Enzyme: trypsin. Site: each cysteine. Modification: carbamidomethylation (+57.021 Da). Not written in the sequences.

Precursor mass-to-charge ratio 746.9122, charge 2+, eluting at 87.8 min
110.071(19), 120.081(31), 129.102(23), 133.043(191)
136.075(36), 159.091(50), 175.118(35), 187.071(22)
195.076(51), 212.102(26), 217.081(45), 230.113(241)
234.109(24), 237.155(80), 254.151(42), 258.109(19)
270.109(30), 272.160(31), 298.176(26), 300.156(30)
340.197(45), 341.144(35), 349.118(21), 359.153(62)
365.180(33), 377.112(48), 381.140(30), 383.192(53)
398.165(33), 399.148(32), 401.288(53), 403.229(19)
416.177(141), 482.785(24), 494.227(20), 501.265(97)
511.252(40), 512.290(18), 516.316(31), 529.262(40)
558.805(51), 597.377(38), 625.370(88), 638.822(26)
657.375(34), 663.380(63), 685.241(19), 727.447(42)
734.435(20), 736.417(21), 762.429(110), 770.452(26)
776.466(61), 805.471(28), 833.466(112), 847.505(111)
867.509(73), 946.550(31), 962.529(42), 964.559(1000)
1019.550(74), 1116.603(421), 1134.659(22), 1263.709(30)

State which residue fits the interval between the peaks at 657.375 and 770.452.
Measured gap 113.077 versus residue mass 113.084: a match to leucine or isoleucine (L/I).

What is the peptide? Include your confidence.
1. TQEGIPPLGFLHAL	99%

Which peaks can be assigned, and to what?
| m/z | ion |
|---|---|
| 340.20 | y3 |
| 657.38 | y6 |
| 770.45 | y7 |
| 867.51 | y8 |
| 964.56 | y9 |
| 482.79 | y9(2+) |
| 1134.66 | y11 |
| 1263.71 | y12 |
| 230.11 | b2 |
| 359.15 | b3 |
| 416.18 | b4 |
| 529.26 | b5 |
| 212.10 | b2-18 |
| 341.14 | b3-18 |
| 398.17 | b4-18 |
| 399.15 | b4-17 |
| 511.25 | b5-18 |
| 501.27 | a5 |
| 187.07 | int EG |
| 258.11 | int QE |
| 300.16 | int EGI |
| 512.29 | int PPLGF |
| 625.37 | int PPLGFL |
| 110.07 | Imm-H |
| 120.08 | Imm-F |

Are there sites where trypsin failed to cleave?
None.

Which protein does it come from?
Ubiquitin carboxyl-terminal hydrolase (SMACR_06800, A0A8S8ZPZ3), residues 163 to 176.